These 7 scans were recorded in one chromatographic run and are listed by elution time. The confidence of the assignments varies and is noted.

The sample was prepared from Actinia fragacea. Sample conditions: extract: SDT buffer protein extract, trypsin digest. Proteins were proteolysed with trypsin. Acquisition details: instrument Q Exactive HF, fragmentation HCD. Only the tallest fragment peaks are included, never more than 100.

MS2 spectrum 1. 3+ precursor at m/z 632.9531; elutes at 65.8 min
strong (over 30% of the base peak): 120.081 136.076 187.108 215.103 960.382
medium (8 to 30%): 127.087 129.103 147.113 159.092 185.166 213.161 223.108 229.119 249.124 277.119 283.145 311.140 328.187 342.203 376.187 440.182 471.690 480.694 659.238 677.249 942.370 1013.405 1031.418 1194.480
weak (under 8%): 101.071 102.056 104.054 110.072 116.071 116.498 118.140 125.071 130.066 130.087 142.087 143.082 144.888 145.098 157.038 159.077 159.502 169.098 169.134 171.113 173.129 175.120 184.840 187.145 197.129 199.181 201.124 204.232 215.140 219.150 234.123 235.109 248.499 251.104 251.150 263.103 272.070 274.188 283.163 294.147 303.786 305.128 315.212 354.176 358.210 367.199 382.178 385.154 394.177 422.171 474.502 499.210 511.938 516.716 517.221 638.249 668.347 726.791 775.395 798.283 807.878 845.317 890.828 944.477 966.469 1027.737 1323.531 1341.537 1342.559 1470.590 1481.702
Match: DVLVEFYAPWC[Carbamidomethyl]GH[Oxidation]C[Carbamidomethyl]K (confidence 60%) / DVIVEFYAPWC[Carbamidomethyl]GH[Oxidation]C[Carbamidomethyl]K (confidence 10%)
Neutral mass: 1895.837 Da
Assignments for the leading candidate: [(102.056, "immonium E"), (110.072, "immonium H"), (120.081, "immonium F"), (129.103, "y1-H2O"), (130.087, "y1-NH3"), (136.076, "immonium Y"), (147.113, "y1"), (159.092, "immonium W"), (169.098, "AP internal"), (185.166, "VL-CO internal"), (187.108, "a2"), (201.124, "VE-CO internal"), (213.161, "VL internal"), (215.103, "b2"), (229.119, "VE internal"), (235.109, "YA internal"), (249.124, "EF-CO internal"), (277.119, "EF internal"), (283.145, "FY-CO internal"), (311.140, "FY internal"), (328.187, "b3"), (342.203, "LVE internal"), (376.187, "VEF internal"), (382.178, "FYA internal"), (422.171, "EFY-H2O internal"), (440.182, "EFY internal"), (480.694, "y7 2+"), (499.210, "y4-H2O"), (517.221, "y4"), (677.249, "y5"), (726.791, "y11-H2O 2+"), (960.382, "y7"), (1031.418, "y8"), (1194.480, "y9"), (1341.537, "y10"), (1470.590, "y11")]

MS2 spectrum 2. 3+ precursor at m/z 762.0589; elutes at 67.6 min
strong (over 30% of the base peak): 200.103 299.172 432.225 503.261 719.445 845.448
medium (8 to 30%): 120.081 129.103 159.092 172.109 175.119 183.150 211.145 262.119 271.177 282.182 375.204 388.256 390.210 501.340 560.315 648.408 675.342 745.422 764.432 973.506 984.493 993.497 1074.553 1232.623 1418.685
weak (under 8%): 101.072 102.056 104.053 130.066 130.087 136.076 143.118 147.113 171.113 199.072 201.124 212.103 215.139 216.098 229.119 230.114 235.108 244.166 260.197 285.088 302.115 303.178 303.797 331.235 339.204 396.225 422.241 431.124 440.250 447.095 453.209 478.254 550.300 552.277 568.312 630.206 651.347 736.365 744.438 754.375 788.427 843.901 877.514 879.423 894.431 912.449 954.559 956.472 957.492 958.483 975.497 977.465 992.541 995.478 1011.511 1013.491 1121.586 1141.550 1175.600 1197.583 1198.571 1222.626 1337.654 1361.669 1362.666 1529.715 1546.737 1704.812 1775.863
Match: [Carbamyl]-GVVPLAGTQGEGTTQGLDGLSQR (confidence 85%)
Modified residues: carbamylation on the N-terminus; Elemental formula: C94H158N30O36; Mass error: +4.1 ppm; Neutral mass: 2283.155 Da
Assignments: [(101.072, "immonium Q"), (102.056, "immonium E"), (143.118, "GL-CO internal"), (171.113, "GL internal"), (172.109, "a2"), (175.119, "y1"), (183.150, "PL-CO internal"), (200.103, "b2"), (201.124, "LS internal"), (211.145, "PL internal"), (212.103, "TQ-H2O internal"), (216.098, "SQ internal"), (229.119, "LD internal"), (230.114, "TQ internal"), (271.177, "a3"), (282.182, "PLA internal"), (299.172, "b3"), (303.178, "y2"), (339.204, "PLAG internal"), (390.210, "y3"), (396.225, "b4"), (440.250, "PLAGT internal"), (478.254, "y9-H2O 2+"), (560.315, "y5"), (568.312, "PLAGTQ internal"), (675.342, "y6"), (788.427, "y7"), (843.901, "y17-H2O 2+"), (845.448, "y8"), (879.423, "y18-H2O 2+"), (956.472, "y9-NH3"), (973.506, "y9"), (984.493, "y20-H2O 2+"), (993.497, "y20 2+"), (1074.553, "y10"), (1175.600, "y11"), (1232.623, "y12"), (1361.669, "y13"), (1362.666, "y13 isotope"), (1418.685, "y14"), (1529.715, "y15-NH3"), (1546.737, "y15"), (1704.812, "y17"), (1775.863, "y18")]

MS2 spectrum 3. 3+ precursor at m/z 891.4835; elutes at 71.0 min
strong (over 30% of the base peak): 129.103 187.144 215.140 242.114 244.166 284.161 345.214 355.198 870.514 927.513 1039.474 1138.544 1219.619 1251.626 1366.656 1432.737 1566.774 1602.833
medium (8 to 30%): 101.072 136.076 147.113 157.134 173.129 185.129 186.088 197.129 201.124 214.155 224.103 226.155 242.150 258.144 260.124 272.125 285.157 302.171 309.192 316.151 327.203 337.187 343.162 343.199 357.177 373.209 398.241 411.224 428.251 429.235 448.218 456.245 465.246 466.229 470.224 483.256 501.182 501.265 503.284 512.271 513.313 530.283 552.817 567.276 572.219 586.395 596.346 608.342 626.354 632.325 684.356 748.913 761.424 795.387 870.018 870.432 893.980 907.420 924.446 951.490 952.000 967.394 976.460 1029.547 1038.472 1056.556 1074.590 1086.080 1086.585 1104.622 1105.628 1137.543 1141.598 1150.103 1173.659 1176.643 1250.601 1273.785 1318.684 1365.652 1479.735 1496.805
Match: GTTLQLGVDALGLNVYEPEDKLTPK picked at isotope +1 (confidence 99%)
Modified residues: none; Elemental formula: C119H195N29O40; Neutral mass: 2671.429 Da (M+1 peak)
Assignments: [(101.072, "immonium Q"), (129.103, "y1-H2O"), (136.076, "immonium Y"), (147.113, "y1"), (226.155, "y2-H2O"), (242.114, "b3-H2O"), (242.150, "ALG internal"), (244.166, "y2"), (260.124, "b3"), (272.125, "GVD internal"), (285.157, "GLN internal"), (327.203, "y3-H2O"), (343.162, "GVDA internal"), (343.199, "TLQ internal"), (345.214, "y3"), (355.198, "b4-H2O"), (357.177, "DALG internal"), (373.209, "b4"), (398.241, "QLGV internal"), (470.224, "PEDK internal"), (483.256, "b5-H2O"), (501.265, "b5"), (586.395, "y5"), (596.346, "b6-H2O"), (684.356, "PEDKLT internal"), (893.980, "y16 2+"), (927.513, "y8"), (951.490, "y17 2+"), (952.000, "y17 2+ isotope"), (1029.547, "y19 2+"), (1056.556, "y9"), (1086.080, "y20 2+"), (1086.585, "y20 2+ isotope"), (1141.598, "y21-NH3 2+"), (1150.103, "y21 2+"), (1219.619, "y10"), (1318.684, "y11"), (1432.737, "y12"), (1602.833, "y14")]

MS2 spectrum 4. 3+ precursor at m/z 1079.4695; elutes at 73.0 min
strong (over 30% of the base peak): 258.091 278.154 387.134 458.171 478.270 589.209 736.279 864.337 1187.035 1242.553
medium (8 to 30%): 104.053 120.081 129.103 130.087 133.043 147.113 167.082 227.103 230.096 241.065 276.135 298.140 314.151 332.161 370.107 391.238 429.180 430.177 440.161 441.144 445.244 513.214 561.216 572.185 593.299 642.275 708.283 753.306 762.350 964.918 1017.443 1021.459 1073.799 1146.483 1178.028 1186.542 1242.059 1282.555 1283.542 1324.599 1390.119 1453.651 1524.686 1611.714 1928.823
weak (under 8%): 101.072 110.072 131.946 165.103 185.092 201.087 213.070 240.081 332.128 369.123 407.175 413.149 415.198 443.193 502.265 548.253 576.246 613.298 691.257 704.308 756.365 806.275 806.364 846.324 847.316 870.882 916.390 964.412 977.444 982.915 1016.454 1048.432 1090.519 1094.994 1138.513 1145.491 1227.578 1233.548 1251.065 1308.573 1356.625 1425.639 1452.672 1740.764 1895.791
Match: C[Carbamidomethyl]PEAMFQPSFLGMESAGIHETC[Carbamidomethyl]YN[Deamidated]SIMK (confidence 99%)
Modified residues: carbamidomethylation on C1, carbamidomethylation on C22 and deamidation on N24; Elemental formula: C139H210N34O45S5; Mass error: +2.3 ppm; Neutral mass: 3235.387 Da
Assignments: [(101.072, "immonium Q"), (104.053, "immonium M"), (110.072, "immonium H"), (120.081, "immonium F"), (129.103, "y1-H2O"), (130.087, "y1-NH3"), (133.043, "a1"), (147.113, "y1"), (167.082, "PS-H2O internal"), (185.092, "PS internal"), (201.087, "EA internal"), (227.103, "PE internal"), (230.096, "a2"), (240.081, "b2-H2O"), (258.091, "b2"), (276.135, "FQ internal"), (278.154, "y2"), (298.140, "PEA internal"), (314.151, "PSF-H2O internal"), (332.128, "EAM internal"), (332.161, "PSF internal"), (369.123, "b3-H2O"), (387.134, "b3"), (391.238, "y3"), (407.175, "MFQ internal"), (429.180, "PEAM internal"), (430.177, "a4"), (440.161, "b4-H2O"), (445.244, "PSFL internal"), (458.171, "b4"), (478.270, "y4"), (502.265, "PSFLG internal"), (561.216, "a5"), (576.246, "PEAMF internal"), (589.209, "b5"), (593.299, "y5"), (642.275, "y10 2+"), (704.308, "PEAMFQ internal"), (708.283, "a6"), (736.279, "b6"), (756.365, "y6"), (806.364, "y14 2+"), (846.324, "b7-H2O"), (847.316, "b7-NH3"), (864.337, "b7"), (870.882, "y15 2+"), (916.390, "y7"), (964.918, "y17 2+"), (1017.443, "y8"), (1021.459, "y18 2+"), (1048.432, "b9"), (1073.799, "p-NH3 3+"), (1094.994, "y19 2+"), (1138.513, "y20 2+"), (1146.483, "y9"), (1178.028, "y21-H2O 2+"), (1187.035, "y21 2+"), (1242.059, "y22-H2O 2+"), (1242.553, "y22-NH3 2+"), (1251.065, "y22 2+"), (1283.542, "y10"), (1308.573, "b11"), (1324.599, "y23 2+"), (1390.119, "y24 2+"), (1425.639, "y25 2+"), (1453.651, "y12"), (1524.686, "y13"), (1611.714, "y14"), (1740.764, "y15"), (1928.823, "y17")]

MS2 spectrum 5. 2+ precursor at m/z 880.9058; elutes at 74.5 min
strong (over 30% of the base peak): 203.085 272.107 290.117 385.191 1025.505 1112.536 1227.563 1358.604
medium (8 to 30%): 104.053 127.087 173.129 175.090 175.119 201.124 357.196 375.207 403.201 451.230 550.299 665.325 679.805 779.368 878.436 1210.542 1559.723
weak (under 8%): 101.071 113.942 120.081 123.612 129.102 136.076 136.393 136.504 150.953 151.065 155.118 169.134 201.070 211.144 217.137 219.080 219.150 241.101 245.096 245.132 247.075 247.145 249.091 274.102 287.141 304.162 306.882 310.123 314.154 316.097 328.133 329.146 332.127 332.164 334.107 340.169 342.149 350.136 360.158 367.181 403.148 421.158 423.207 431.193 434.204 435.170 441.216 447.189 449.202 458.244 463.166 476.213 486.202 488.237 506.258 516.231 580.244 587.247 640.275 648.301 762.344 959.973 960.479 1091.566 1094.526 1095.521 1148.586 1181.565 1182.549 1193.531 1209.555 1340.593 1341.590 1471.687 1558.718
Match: AMSIMN[Deamidated]SFVNDVFER (confidence 99%)
Modified residues: deamidation on N6; Elemental formula: C76H117N19O25S2; Mass error: +3.5 ppm; Neutral mass: 1759.797 Da
Assignments: [(104.053, "immonium M"), (120.081, "immonium F"), (173.129, "SI-CO internal"), (175.090, "a2"), (175.119, "y1"), (201.070, "MS-H2O internal"), (201.124, "SI internal"), (203.085, "b2"), (217.137, "IM-CO internal"), (219.080, "MS internal"), (219.150, "FV-CO internal"), (245.132, "IM internal"), (247.075, "MN[Deamidated] internal"), (247.145, "FV internal"), (272.107, "b3-H2O"), (290.117, "b3"), (304.162, "y2"), (314.154, "MSI-H2O internal"), (316.097, "MN[Deamidated]S-H2O internal"), (329.146, "VND internal"), (332.127, "N[Deamidated]SF-H2O internal"), (332.164, "MSI internal"), (334.107, "MN[Deamidated]S internal"), (350.136, "N[Deamidated]SF internal"), (360.158, "IMN[Deamidated] internal"), (375.207, "a4"), (385.191, "b4-H2O"), (403.201, "b4"), (434.204, "y3-NH3"), (447.189, "SIMN[Deamidated] internal"), (449.202, "N[Deamidated]SFV internal"), (451.230, "y3"), (476.213, "FVND internal"), (516.231, "b5-H2O"), (550.299, "y4"), (648.301, "y5-NH3"), (665.325, "y5"), (679.805, "y11 2+"), (762.344, "y6-NH3"), (779.368, "y6"), (878.436, "y7"), (1025.505, "y8"), (1094.526, "y9-H2O"), (1095.521, "y9-H2O isotope"), (1112.536, "y9"), (1209.555, "y10-H2O"), (1210.542, "y10-NH3"), (1227.563, "y10"), (1340.593, "y11-H2O"), (1341.590, "y11-H2O isotope"), (1358.604, "y11"), (1471.687, "y12"), (1558.718, "y13"), (1559.723, "y13 isotope")]

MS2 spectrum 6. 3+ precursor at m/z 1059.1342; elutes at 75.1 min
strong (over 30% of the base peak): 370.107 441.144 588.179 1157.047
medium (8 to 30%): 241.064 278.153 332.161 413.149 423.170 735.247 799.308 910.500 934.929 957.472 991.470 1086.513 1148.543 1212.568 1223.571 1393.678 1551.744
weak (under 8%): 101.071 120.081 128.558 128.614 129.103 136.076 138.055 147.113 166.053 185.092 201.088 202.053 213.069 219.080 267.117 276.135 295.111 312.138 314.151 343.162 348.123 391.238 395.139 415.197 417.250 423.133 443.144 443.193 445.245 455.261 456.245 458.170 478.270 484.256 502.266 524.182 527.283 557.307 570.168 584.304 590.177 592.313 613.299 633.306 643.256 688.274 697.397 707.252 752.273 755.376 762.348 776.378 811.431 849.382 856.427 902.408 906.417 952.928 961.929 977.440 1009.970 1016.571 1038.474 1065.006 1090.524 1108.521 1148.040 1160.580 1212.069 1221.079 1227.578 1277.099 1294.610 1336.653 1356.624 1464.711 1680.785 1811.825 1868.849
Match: C[Pyro-carbamidomethyl]PEAM[Oxidation]FQPSFLGMESAGIHETTYNSIMK (confidence 75%)
Neutral mass: 3174.381 Da
Assignments: [(101.071, "immonium Q"), (120.081, "immonium F"), (129.103, "y1-H2O"), (136.076, "immonium Y"), (147.113, "y1"), (185.092, "PS internal"), (201.088, "EA internal"), (213.069, "a2"), (219.080, "AM[Oxidation] internal"), (241.064, "b2"), (267.117, "M[Oxidation]F-CO internal"), (276.135, "FQ internal"), (278.153, "y2"), (295.111, "M[Oxidation]F internal"), (314.151, "PSF-H2O internal"), (332.161, "PSF internal"), (348.123, "EAM[Oxidation] internal"), (370.107, "b3"), (391.238, "y3"), (413.149, "a4"), (423.133, "b4-H2O"), (423.170, "M[Oxidation]FQ internal"), (441.144, "b4"), (445.245, "PSFL internal"), (478.270, "y4"), (502.266, "PSFLG internal"), (524.182, "b5-CH4SO"), (570.168, "b5-H2O"), (588.179, "b5"), (592.313, "y5"), (633.306, "PSFLGM internal"), (707.252, "a6"), (735.247, "b6"), (755.376, "y6"), (776.378, "y14 2+"), (799.308, "b7-CH4SO"), (856.427, "y7"), (906.417, "y16 2+"), (934.929, "y17 2+"), (957.472, "y8"), (991.470, "y18 2+"), (1065.006, "y19 2+"), (1086.513, "y9"), (1108.521, "y20 2+"), (1148.040, "y21-H2O 2+"), (1148.543, "y21-NH3 2+"), (1157.047, "y21 2+"), (1212.069, "y22-H2O 2+"), (1212.568, "y22-NH3 2+"), (1221.079, "y22 2+"), (1223.571, "y10"), (1294.610, "y23 2+"), (1336.653, "y11"), (1393.678, "y12"), (1464.711, "y13"), (1551.744, "y14"), (1680.785, "y15"), (1811.825, "y16"), (1868.849, "y17")]

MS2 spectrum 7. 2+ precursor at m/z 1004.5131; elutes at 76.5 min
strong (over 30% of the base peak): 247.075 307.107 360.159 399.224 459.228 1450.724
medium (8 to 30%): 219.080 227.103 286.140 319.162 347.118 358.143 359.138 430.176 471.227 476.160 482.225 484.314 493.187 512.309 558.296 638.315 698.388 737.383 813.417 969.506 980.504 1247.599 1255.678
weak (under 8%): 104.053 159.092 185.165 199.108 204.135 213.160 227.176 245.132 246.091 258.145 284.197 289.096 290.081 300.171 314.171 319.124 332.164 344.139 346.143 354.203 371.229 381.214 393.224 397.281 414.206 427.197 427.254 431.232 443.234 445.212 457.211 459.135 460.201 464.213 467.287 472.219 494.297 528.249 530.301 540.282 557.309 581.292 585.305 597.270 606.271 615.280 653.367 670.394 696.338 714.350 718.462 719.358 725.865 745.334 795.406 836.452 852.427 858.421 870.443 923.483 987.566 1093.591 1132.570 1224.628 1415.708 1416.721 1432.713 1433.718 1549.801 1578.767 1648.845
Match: DMIVVPEMIGSVVGVYN[Deamidated]GK (confidence 99%)
Modified residues: deamidation on N17; Elemental formula: C89H146N20O28S2; Mass error: +3.0 ppm; Neutral mass: 2007.012 Da
Assignments: [(104.053, "immonium M"), (185.165, "IV-CO internal"), (199.108, "PE-CO internal"), (204.135, "y2"), (213.160, "IV internal"), (219.080, "a2"), (227.103, "PE internal"), (245.132, "MI internal"), (247.075, "b2"), (258.145, "IGS internal"), (319.162, "y3"), (332.164, "a3"), (358.143, "PEM internal"), (360.159, "b3"), (431.232, "a4"), (457.211, "VPEM internal"), (459.228, "b4"), (464.213, "y4-H2O"), (471.227, "PEMI internal"), (482.225, "y4"), (528.249, "PEMIG internal"), (530.301, "a5"), (540.282, "b5-H2O"), (558.296, "b5"), (581.292, "y5"), (615.280, "PEMIGS internal"), (638.315, "y6"), (725.865, "y14 2+"), (737.383, "y7"), (836.452, "y8"), (923.483, "y9"), (980.504, "y10"), (1093.591, "y11"), (1224.628, "y12"), (1432.713, "y14-H2O"), (1433.718, "y14-H2O isotope"), (1450.724, "y14"), (1549.801, "y15")]